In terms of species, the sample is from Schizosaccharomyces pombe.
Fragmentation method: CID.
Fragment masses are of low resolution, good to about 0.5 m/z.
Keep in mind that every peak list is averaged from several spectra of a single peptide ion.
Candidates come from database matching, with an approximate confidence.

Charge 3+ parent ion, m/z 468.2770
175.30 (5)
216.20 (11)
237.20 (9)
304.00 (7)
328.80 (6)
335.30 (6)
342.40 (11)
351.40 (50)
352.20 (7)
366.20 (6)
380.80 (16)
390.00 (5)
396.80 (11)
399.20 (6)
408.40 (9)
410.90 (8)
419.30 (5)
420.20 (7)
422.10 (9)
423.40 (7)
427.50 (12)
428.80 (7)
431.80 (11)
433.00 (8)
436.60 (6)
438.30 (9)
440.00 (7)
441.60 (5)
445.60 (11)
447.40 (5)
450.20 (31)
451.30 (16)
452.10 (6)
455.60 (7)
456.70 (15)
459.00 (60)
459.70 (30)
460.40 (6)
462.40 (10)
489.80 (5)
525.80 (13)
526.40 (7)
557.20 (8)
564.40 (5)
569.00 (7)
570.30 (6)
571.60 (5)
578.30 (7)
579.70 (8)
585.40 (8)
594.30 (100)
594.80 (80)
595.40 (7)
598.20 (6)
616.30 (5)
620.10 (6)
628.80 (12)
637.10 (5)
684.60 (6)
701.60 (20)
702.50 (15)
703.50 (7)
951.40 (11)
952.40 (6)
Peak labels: 701.60 is y7, 351.40 is y7++, 951.40 is y9 +IH, 525.80 is y10++ +V, 594.30 is y11++ +H, 396.80 is y11+++, 216.20 is b2 +SK, 428.80 is b8++, 628.80 is b12++, 335.30 is b3-H2O, 342.40 is y3-NH3 or y7-H2O++, 462.40 is precursor-H2O+++, 952.40 is y9 isotope
Candidate peptides:
1) SKHVIHPGTSIVK, probability 0.80
2) SKHVIHPGTSLVK, probability 0.20
These differ only by I and L, which have the same mass.